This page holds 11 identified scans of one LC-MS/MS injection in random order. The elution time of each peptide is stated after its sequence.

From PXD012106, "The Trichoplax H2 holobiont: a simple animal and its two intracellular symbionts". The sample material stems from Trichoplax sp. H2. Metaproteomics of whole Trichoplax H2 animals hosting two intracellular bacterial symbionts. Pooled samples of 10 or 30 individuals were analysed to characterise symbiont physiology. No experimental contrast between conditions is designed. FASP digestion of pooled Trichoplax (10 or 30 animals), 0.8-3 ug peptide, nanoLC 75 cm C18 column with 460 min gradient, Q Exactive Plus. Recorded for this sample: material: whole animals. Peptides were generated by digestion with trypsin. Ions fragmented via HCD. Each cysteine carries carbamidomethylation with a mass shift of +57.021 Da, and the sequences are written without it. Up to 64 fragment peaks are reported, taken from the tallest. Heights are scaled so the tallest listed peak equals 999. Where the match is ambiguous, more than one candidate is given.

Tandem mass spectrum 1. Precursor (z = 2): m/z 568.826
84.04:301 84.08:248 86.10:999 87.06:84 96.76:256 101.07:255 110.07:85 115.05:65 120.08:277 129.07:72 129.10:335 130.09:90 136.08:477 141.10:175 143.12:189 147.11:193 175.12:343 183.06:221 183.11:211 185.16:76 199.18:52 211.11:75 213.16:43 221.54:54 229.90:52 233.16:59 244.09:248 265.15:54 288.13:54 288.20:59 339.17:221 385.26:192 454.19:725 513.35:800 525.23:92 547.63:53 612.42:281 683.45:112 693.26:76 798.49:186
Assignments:
| m/z | ion |
|---|---|
| 147.11 | y(1) |
| 513.35 | y(4) |
| 612.42 | y(5) |
| 683.45 | y(6) |
| 798.49 | y(7) |
| 211.11 | b(2) |
| 339.17 | b(3) |
| 454.19 | b(4) |
| 525.23 | b(5) |
| 129.10 | y(1)-H2O |
| 130.09 | y(1)-NH3 |
| 84.04 | a(1) |
| 183.11 | a(2) |
| 244.09 | int QD |
| 84.08 | immonium K-NH3 |
| 86.10 | immonium L/I |
| 101.07 | immonium Q |
Match: [Gln->pyro-Glu]-QVQDAVPLRK (99%)
Eluted at 128.6 min

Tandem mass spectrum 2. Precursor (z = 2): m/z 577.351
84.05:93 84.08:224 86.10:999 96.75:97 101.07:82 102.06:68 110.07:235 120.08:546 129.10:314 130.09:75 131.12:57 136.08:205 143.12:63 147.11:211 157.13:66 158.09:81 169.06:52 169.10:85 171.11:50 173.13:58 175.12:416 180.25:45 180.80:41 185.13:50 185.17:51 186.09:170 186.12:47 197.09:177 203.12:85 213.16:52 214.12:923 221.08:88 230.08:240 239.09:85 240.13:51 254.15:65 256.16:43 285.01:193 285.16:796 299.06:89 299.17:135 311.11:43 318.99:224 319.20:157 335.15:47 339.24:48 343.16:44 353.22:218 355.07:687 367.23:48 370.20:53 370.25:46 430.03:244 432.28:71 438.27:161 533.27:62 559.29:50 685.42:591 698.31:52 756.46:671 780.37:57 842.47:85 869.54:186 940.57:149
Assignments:
| m/z | ion |
|---|---|
| 147.11 | y(1) |
| 319.20 | y(3) |
| 432.28 | y(4) |
| 685.42 | y(7) |
| 756.46 | y(8) |
| 869.54 | y(9) |
| 940.57 | y(10) |
| 214.12 | b(2) |
| 285.16 | b(3) |
| 129.10 | y(1)-H2O |
| 130.09 | y(1)-NH3 |
| 197.09 | b(2)-NH3 |
| 186.12 | a(2) |
| 157.13 | int AI-CO |
| 158.09 | int NA-CO |
| 169.10 | int AP |
| 185.13 | int AI |
| 185.17 | int VI-CO |
| 186.09 | int NA |
| 213.16 | int VI |
| 254.15 | int PGV |
| 256.16 | int AIA |
| 299.17 | int NAI |
| 353.22 | int AIAP |
| 367.23 | int PGVI |
| 370.20 | int NAIA |
| 438.27 | int PGVIA |
| 84.08 | immonium K-NH3 |
| 86.10 | immonium L/I |
Match: VNAIAPGVIATK (99%)
Eluted at 147.3 min

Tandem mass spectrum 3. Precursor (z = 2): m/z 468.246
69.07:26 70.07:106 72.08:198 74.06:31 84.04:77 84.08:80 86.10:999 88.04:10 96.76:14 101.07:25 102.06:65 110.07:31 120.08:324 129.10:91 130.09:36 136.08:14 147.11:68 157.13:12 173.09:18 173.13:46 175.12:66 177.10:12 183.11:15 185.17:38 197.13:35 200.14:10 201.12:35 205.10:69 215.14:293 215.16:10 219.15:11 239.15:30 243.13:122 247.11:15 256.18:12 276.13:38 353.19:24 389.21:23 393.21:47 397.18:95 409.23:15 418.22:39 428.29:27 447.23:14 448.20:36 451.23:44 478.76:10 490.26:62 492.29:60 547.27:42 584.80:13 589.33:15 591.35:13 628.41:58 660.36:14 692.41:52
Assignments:
| m/z | ion |
|---|---|
| 147.11 | y(1) |
| 448.20 | y(4) |
| 547.27 | y(5) |
| 660.36 | y(6) |
| 205.10 | b(2) |
| 276.13 | b(3) |
| 389.21 | b(4) |
| 129.10 | y(1)-H2O |
| 130.09 | y(1)-NH3 |
| 177.10 | a(2) |
| 72.08 | immonium V |
| 84.04 | immonium E-H2O |
| 84.08 | immonium K-NH3 |
| 86.10 | immonium L/I |
| 88.04 | immonium D |
| 102.06 | immonium E |
| 120.08 | immonium F |
Match: FGALVGEDK (99%)
Eluted at 107.0 min

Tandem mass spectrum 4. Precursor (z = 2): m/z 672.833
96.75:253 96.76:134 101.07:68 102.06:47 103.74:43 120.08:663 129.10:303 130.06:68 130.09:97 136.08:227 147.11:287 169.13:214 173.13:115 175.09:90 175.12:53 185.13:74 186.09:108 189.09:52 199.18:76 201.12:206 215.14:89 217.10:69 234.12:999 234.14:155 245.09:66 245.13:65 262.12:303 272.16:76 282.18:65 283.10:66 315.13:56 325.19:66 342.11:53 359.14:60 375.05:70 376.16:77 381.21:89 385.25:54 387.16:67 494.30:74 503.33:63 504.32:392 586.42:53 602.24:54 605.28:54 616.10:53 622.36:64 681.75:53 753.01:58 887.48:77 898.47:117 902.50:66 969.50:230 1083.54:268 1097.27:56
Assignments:
| m/z | ion |
|---|---|
| 147.11 | y(1) |
| 234.14 | y(2) |
| 381.21 | y(3) |
| 494.30 | y(4) |
| 622.36 | y(5) |
| 898.47 | y(7) |
| 969.50 | y(8) |
| 1083.54 | y(9) |
| 262.12 | b(2) |
| 376.16 | b(3) |
| 129.10 | y(1)-H2O |
| 130.09 | y(1)-NH3 |
| 245.09 | b(2)-NH3 |
| 359.14 | b(3)-NH3 |
| 234.12 | a(2) |
| 186.09 | int NA |
| 315.13 | int NAE |
| 101.07 | immonium Q |
| 102.06 | immonium E |
| 120.08 | immonium F |
Match: NFNAEFQLFSK (99%)
Eluted at 245.4 min

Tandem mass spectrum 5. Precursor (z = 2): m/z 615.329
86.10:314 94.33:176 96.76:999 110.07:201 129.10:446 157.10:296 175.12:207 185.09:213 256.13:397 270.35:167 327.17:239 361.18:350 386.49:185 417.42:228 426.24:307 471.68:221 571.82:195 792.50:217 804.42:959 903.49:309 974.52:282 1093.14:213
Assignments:
| m/z | ion |
|---|---|
| 175.12 | y(1) |
| 361.18 | y(3) |
| 804.42 | y(7) |
| 903.49 | y(8) |
| 974.52 | y(9) |
| 571.82 | y(11)++ |
| 185.09 | b(2) |
| 256.13 | b(3) |
| 327.17 | b(4) |
| 426.24 | b(5) |
| 157.10 | a(2) |
| 86.10 | immonium L/I |
Match: SPAAVSIKDGER (99%)
Eluted at 52.9 min

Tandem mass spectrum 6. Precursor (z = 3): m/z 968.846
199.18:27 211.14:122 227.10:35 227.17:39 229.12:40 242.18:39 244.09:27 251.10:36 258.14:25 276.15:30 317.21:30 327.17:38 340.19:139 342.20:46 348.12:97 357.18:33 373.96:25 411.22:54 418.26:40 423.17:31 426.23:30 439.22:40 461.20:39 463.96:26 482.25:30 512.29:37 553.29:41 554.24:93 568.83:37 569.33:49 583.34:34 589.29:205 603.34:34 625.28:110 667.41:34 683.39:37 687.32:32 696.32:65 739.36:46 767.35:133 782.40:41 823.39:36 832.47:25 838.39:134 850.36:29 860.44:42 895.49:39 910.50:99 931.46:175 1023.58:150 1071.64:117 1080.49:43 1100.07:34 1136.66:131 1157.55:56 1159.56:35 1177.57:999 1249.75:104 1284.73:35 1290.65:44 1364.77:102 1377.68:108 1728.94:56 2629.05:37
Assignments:
| m/z | ion |
|---|---|
| 276.15 | y(2) |
| 439.22 | y(3) |
| 554.24 | y(4) |
| 625.28 | y(5) |
| 696.32 | y(6) |
| 767.35 | y(7) |
| 838.39 | y(8) |
| 1177.57 | y(11) |
| 589.29 | y(11)++ |
| 1290.65 | y(12) |
| 1377.68 | y(13) |
| 242.18 | b(2) |
| 667.41 | b(6) |
| 910.50 | b(9) |
| 1023.58 | b(10) |
| 512.29 | b(10)++ |
| 1136.66 | b(11) |
| 568.83 | b(11)++ |
| 1249.75 | b(12) |
| 1364.77 | b(13) |
| 258.14 | y(2)-H2O |
| 1159.56 | y(11)-H2O |
| 199.18 | int II-CO |
| 211.14 | int LP |
| 227.17 | int II |
| 229.12 | int LD |
| 244.09 | int GGE |
| 251.10 | int YS |
| 327.17 | int PTQ |
| 340.19 | int PLE |
| 342.20 | int ILD |
| 357.18 | int GGEI |
| 411.22 | int PLEA |
| 426.23 | int PTQV |
| 553.29 | int PLEAAA |
Match: KLPTQVGGEIILDYSLPLEAAAADYEK (99%)
Eluted at 398.9 min

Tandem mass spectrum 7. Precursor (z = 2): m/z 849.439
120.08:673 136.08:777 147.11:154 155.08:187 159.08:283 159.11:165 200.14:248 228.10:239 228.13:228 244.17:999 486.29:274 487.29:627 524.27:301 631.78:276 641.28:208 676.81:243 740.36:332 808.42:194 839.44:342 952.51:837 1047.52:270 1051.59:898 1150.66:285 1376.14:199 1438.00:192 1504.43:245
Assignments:
| m/z | ion |
|---|---|
| 147.11 | y(1) |
| 244.17 | y(2) |
| 740.36 | y(6) |
| 839.44 | y(7) |
| 952.51 | y(8) |
| 1051.59 | y(9) |
| 1150.66 | y(10) |
| 159.08 | b(2) |
| 228.10 | b(3)-H2O |
| 120.08 | immonium F |
| 136.08 | immonium Y |
Match: ASSSNTVVIVADYFPK (99%)
Eluted at 264.7 min

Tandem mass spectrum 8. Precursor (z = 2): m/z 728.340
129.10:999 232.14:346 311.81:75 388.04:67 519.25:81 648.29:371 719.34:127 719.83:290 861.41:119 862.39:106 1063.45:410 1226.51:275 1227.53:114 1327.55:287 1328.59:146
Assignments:
| m/z | ion |
|---|---|
| 232.14 | y(2) |
| 519.25 | y(5) |
| 648.29 | y(6) |
| 861.41 | y(8) |
| 1063.45 | y(10) |
| 1226.51 | y(11) |
| 719.34 | parent-H2O++ |
| 719.83 | parent-NH3++ |
Match: KTYSDNVESAEGR (99%)
Eluted at 44.1 min

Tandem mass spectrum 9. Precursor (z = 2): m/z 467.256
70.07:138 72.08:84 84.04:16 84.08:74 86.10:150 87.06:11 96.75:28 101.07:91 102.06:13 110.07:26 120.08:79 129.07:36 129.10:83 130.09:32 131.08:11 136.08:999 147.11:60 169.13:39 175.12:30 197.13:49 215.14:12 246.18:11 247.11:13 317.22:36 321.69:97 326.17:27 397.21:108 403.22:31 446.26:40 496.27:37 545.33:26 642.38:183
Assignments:
| m/z | ion |
|---|---|
| 147.11 | y(1) |
| 246.18 | y(2) |
| 317.22 | y(3) |
| 446.26 | y(4) |
| 545.33 | y(5) |
| 642.38 | y(6) |
| 321.69 | y(6)++ |
| 403.22 | y(7)++ |
| 129.07 | b(2) |
| 129.10 | y(1)-H2O |
| 130.09 | y(1)-NH3 |
| 101.07 | a(2) |
| 169.13 | int PV-CO |
| 197.13 | int PV |
| 326.17 | int PVE |
| 397.21 | int PVEA |
| 496.27 | int PVEAV |
| 70.07 | immonium P |
| 72.08 | immonium V |
| 84.04 | immonium E-H2O |
| 84.08 | immonium K-NH3 |
| 102.06 | immonium E |
| 136.08 | immonium Y |
Match: GAYPVEAVK (99%)
Eluted at 85.7 min

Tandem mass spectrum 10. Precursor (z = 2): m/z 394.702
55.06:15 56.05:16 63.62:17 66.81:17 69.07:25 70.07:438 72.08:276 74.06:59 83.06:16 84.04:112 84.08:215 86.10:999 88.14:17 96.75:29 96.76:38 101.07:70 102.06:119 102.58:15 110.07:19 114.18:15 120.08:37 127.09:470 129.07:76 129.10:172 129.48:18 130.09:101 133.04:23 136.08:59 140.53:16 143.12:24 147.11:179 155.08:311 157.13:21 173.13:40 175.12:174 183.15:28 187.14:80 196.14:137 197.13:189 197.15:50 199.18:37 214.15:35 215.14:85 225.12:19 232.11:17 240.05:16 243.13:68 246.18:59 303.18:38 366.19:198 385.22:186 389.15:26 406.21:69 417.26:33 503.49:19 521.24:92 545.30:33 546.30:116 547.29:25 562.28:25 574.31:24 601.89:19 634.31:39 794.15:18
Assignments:
| m/z | ion |
|---|---|
| 147.11 | y(1) |
| 246.18 | y(2) |
| 406.21 | y(3) |
| 521.24 | y(4) |
| 634.31 | y(5) |
| 366.19 | y(6)++ |
| 155.08 | b(2) |
| 129.10 | y(1)-H2O |
| 130.09 | y(1)-NH3 |
| 127.09 | a(2) |
| 389.15 | int IDC |
| 70.07 | immonium P |
| 72.08 | immonium V |
| 84.08 | immonium K-NH3 |
| 86.10 | immonium L/I |
| 133.04 | immonium C(cam) |
Match: GPIDCVK (99%)
Eluted at 60.5 min

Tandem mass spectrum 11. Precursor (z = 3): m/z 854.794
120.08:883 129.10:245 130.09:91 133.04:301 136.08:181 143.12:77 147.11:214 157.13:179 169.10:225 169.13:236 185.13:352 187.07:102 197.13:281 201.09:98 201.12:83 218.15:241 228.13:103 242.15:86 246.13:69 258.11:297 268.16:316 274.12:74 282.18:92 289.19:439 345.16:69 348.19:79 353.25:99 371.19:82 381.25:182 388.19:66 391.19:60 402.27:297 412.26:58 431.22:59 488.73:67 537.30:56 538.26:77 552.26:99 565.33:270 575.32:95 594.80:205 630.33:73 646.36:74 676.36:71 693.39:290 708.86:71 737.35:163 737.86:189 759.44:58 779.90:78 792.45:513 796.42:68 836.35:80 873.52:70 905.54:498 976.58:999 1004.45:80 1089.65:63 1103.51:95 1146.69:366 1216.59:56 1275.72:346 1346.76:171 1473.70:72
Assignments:
| m/z | ion |
|---|---|
| 147.11 | y(1) |
| 218.15 | y(2) |
| 289.19 | y(3) |
| 402.27 | y(4) |
| 565.33 | y(5) |
| 693.39 | y(6) |
| 792.45 | y(7) |
| 905.54 | y(8) |
| 976.58 | y(9) |
| 1089.65 | y(10) |
| 1146.69 | y(11) |
| 1275.72 | y(12) |
| 1346.76 | y(13) |
| 197.13 | b(2) |
| 268.16 | b(3) |
| 381.25 | b(4) |
| 796.42 | b(8) |
| 1103.51 | b(10) |
| 552.26 | b(10)++ |
| 1216.59 | b(11) |
| 708.86 | b(13)++ |
| 1473.70 | b(14) |
| 737.35 | b(14)++ |
| 129.10 | y(1)-H2O |
| 130.09 | y(1)-NH3 |
| 201.12 | y(2)-NH3 |
| 676.36 | y(6)-NH3 |
| 169.13 | a(2) |
| 353.25 | a(4) |
| 157.13 | int AI-CO |
| 169.10 | int PA |
| 185.13 | int AI |
| 187.07 | int EG |
| 201.09 | int AE |
| 228.13 | int VQ |
| 242.15 | int GIA |
| 246.13 | int CL-CO |
| 258.11 | int AEG |
| 274.12 | int CL |
| 282.18 | int PAI |
| 345.16 | int CLA |
| 348.19 | int YLA |
| 371.19 | int LAEG |
| 391.19 | int VQY |
| 412.26 | int AIVQ |
| 120.08 | immonium F |
| 133.04 | immonium C(cam) |
| 136.08 | immonium Y |
| 737.86 | b(14)++ isotope |
Match: VPAIKDGDFCLAEGIAIVQYLAAK (99%)
Eluted at 408.4 min